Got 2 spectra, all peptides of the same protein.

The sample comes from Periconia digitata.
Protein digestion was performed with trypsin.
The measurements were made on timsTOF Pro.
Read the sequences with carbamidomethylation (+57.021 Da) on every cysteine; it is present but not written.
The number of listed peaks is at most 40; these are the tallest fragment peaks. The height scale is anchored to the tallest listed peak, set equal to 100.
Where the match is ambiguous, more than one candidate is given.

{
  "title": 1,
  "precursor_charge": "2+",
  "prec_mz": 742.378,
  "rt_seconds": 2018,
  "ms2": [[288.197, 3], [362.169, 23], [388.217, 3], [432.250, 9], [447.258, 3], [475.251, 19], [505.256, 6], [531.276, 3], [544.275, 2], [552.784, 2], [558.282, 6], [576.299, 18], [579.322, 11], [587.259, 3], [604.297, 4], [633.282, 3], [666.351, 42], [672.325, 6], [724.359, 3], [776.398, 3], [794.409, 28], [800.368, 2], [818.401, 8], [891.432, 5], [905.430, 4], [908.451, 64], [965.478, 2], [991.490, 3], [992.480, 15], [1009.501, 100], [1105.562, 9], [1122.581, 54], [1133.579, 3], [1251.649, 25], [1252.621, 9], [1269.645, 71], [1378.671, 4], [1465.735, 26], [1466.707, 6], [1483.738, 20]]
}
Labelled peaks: 288.197 -> y2, 432.250 -> y4, 579.322 -> y5, 666.351 -> y6, 794.409 -> y7, 908.451 -> y8, 1009.501 -> y9, 505.256 -> y9 2+, 1122.581 -> y10, 1269.645 -> y11, 362.169 -> b3, 475.251 -> b4, 576.299 -> b5, 818.401 -> b7, 905.430 -> b8, 776.398 -> y7-H2O, 891.432 -> y8-NH3, 991.490 -> y9-H2O, 992.480 -> y9-NH3, 1105.562 -> y10-NH3, 552.784 -> y10-H2O 2+, 1251.649 -> y11-H2O, 1252.621 -> y11-NH3, 558.282 -> b5-H2O, 672.325 -> b6-H2O, 447.258 -> a4, 1483.738 -> parent
Peptide: DVFLTNQSFSGLR [99%]

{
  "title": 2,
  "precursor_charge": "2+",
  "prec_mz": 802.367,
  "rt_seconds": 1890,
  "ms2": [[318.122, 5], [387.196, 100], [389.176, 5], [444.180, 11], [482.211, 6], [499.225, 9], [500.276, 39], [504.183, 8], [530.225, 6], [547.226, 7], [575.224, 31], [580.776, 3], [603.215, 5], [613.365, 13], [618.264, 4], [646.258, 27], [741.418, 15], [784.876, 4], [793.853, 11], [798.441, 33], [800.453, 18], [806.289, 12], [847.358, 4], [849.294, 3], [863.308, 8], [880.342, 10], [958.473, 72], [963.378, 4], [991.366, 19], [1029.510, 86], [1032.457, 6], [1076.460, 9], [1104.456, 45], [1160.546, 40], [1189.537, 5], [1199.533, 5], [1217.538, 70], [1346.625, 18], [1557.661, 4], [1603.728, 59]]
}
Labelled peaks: 387.196 -> y3, 500.276 -> y4, 613.365 -> y5, 741.418 -> y6, 798.441 -> y7, 958.473 -> y8, 1029.510 -> y9, 1160.546 -> y10, 580.776 -> y10 2+, 1346.625 -> y11, 444.180 -> b4, 575.224 -> b5, 646.258 -> b6, 806.289 -> b7, 863.308 -> b8, 991.366 -> b9, 1104.456 -> b10, 1217.538 -> b11, 1199.533 -> b11-H2O, 547.226 -> a5, 618.264 -> a6, 963.378 -> a9, 1076.460 -> a10, 1189.537 -> a11, 793.853 -> parent-NH3 2+, 1603.728 -> parent, 318.122 -> int(WM)
Peptide: AADWMACGQIIPDR [99%]

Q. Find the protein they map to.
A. Mitochondrial import receptor subunit TOM40 (PDIGIT_LOCUS5689, A0A9W4XPI5).

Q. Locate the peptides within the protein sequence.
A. DVFLTNQSFSGLR (65-77), AADWMACGQIIPDR (228-241).

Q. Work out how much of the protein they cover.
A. The peptides cover 27 of the 370 residues, i.e. 7%.